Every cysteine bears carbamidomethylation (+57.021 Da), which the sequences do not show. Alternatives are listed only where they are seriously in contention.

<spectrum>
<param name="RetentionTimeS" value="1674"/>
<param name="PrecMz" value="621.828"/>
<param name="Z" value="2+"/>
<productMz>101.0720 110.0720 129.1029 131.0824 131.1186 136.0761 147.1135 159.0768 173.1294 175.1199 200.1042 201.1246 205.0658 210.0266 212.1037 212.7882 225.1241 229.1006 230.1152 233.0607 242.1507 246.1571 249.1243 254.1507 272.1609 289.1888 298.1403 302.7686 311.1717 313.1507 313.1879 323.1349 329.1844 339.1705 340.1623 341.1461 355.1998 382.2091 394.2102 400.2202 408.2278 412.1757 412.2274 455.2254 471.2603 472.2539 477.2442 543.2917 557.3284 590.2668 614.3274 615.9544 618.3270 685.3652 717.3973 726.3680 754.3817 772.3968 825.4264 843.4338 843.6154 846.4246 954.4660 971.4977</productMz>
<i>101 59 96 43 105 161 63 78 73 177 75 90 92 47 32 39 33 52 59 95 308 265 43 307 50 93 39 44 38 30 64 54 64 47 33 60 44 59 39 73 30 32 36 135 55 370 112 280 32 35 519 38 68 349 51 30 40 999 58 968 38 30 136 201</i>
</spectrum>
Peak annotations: 175.1199 y1 +R | 246.1571 y2 +A | 472.2539 y4 +PE | 543.2917 y5 +A | 614.3274 y6 +A | 685.3652 y7 +A | 772.3968 y8 +S | 843.4338 y9 +A | 971.4977 y10 +Q | 159.0768 b2 +AS | 272.1609 b3 +L | 400.2202 b4 +Q | 471.2603 b5 +A | 455.2254 y4-NH3 | 825.4264 y9-H2O | 954.4660 y10-NH3 | 477.2442 y10-H2O^2 | 254.1507 b3-H2O | 382.2091 b4-H2O | 754.3817 b9-NH3 | 131.0824 a2 | 173.1294 int. SL-CO | 200.1042 int. QA | 201.1246 int. SL | 212.1037 int. ASA-H2O | 230.1152 int. ASA | 242.1507 int. LQ | 298.1403 int. APE | 311.1717 int. AAAP | 313.1879 int. LQA | 329.1844 int. SLQ | 101.0720 imm Q
Rank 1: ASLQASAAAPEAR (very high, 99%)
Modifications: none | Formula: C51H87N17O19 | Calculated mass: 1241.6364 Da | Explained intensity: 78% | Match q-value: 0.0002 | From protein: AMP deaminase 2 (Ampd2, Q02356) | Taxon: Rattus norvegicus | Precursor neutral mass: 1241.641 Da

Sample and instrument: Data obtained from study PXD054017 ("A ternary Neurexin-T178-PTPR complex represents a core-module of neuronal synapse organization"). Species listed for the study: Mus musculus and Rattus norvegicus. Protein cleavage by trypsin. MS/MS fragmentation: HCD.